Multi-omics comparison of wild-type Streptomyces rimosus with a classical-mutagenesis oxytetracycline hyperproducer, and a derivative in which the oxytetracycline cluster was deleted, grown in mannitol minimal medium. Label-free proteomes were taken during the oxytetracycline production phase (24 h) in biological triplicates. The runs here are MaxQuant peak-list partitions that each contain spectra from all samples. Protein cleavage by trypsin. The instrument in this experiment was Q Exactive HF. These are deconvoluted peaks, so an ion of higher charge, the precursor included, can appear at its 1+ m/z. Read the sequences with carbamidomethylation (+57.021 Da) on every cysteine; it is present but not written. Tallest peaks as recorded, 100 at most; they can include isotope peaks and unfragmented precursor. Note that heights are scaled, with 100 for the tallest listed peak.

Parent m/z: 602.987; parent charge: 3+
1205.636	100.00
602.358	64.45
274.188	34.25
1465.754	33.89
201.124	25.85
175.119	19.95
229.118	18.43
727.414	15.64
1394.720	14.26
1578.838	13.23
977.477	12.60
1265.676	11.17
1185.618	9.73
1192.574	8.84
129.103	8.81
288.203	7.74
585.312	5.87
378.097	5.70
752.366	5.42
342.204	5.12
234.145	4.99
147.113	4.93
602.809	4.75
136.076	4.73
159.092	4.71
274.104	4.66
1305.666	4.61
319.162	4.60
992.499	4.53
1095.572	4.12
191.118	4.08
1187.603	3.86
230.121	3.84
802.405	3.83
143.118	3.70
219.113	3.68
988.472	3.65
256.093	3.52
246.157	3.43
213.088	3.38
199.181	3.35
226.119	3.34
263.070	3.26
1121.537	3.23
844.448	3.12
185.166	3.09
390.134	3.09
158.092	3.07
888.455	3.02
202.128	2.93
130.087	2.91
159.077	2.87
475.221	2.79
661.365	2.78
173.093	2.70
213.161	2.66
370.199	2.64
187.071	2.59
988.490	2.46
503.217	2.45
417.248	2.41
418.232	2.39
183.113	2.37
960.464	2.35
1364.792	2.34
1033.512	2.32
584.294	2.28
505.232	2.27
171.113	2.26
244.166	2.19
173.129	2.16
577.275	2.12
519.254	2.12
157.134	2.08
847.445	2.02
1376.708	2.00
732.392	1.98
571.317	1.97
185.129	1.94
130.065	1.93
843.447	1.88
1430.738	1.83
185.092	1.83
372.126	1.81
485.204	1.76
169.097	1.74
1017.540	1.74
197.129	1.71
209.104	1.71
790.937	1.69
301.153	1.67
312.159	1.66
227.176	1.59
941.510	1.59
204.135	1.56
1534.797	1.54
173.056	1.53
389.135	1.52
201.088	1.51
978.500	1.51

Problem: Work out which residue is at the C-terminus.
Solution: R (arginine).

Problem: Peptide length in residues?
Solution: Length: 17 residues.

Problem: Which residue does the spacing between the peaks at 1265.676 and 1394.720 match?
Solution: Gap: 129.044 | Match: glutamate (E) | Residue mass: 129.043

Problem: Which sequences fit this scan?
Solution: DLLAEGLHRPTGTGDVR
Conf.: 99%

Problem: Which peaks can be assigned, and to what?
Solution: 274.19 y(2), 1465.75 y(14), 201.12 a(2), 175.12 y(1), 229.12 b(2), 1394.72 y(13), 1578.84 y(15), 1265.68 y(12), 342.20 b(3), 274.10 TGD internal, 1095.57 y(10), 230.12 b(2) isotope, 802.41 y(8), 256.09 TGD-H2O internal, 158.09 y(1)-NH3, 202.13 a(2) isotope, 1376.71 y(13)-H2O

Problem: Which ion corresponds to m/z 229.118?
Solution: For m/z 229.118, the assignment is b(2): the first 2 residues (DL), charge 1+.

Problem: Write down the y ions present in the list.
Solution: y1, y2, y8, y10, y12, y13, y14 and y15.